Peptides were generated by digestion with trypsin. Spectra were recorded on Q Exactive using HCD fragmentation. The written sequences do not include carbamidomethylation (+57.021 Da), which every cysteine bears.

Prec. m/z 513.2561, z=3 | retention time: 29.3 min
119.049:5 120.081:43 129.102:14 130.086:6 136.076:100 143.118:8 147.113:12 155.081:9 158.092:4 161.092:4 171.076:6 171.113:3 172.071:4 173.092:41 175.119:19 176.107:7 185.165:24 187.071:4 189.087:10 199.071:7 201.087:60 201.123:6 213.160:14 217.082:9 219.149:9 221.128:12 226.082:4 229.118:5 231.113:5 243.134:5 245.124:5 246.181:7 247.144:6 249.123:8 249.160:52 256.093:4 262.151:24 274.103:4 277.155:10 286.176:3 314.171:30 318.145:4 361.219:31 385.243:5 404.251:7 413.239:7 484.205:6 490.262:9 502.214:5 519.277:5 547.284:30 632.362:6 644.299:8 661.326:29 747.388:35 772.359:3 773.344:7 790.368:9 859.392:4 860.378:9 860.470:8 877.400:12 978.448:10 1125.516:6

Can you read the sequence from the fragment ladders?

Since the precursor at m/z 513.2561 has charge 3+, its neutral mass is 1536.746 Da.

y fragments, read from the C-terminus, starting with one water and one proton (19.018):
y1 175.119: +156.101 = R
y2 262.151: +87.032 = S
y3 361.219: +99.068 = V
y4 490.262: +129.043 = E
y5 547.284: +57.022 = G
y6 661.326: +114.042 = N
y7 790.368: +129.042 = E
y8 877.400: +87.032 = S
y9 978.448: +101.048 = T
y10 1125.516: +147.068 = F
MH+ - last y ion: 412.24 = a gap (residues unknown)

The b-ion series, read from the N-terminus, with a start of 1.007 (one proton):
b2 201.087: +200.080 = a gap, perhaps A + E
b3 314.171: +113.084 = L/I
b4 413.239: +99.068 = V

Putting the steps together: {200.080}LVFTSENGEVSR. This is not a full sequence. I and L are not distinguished.

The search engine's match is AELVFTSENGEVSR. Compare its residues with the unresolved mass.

Gap 200.080 -> AE (200.080)
Calculated mass 1536.742 Da; observed 1536.746 Da.

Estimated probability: 0.99
Matched peaks: 120.081 = immonium F, 158.092 = y(1)-NH3, 161.092 = TS-CO internal, 171.076 = TS-H2O internal, 172.071 = NG internal, 173.092 = a(2), 175.119 = y(1), 185.165 = LV-CO internal, 187.071 = GE internal, 189.087 = TS internal, 199.071 = SE-H2O internal, 201.087 = b(2), 201.123 = EV-CO internal, 213.160 = LV internal, 217.082 = SE internal, 219.149 = VF-CO internal, 221.128 = FT-CO internal, 229.118 = EV internal, 231.113 = FT-H2O internal, 243.134 = EL internal, 245.124 = y(2)-NH3, 247.144 = VF internal, 249.123 = FT internal, 262.151 = y(2), 286.176 = a(3), 314.171 = b(3), 361.219 = y(3), 385.243 = a(4), 413.239 = b(4), 490.262 = y(4), 547.284 = y(5), 644.299 = y(6)-NH3, 661.326 = y(6), 772.359 = y(7)-H2O, 773.344 = y(7)-NH3, 790.368 = y(7), 859.392 = y(8)-H2O, 860.378 = y(8)-NH3, 877.400 = y(8), 978.448 = y(9), 1125.516 = y(10)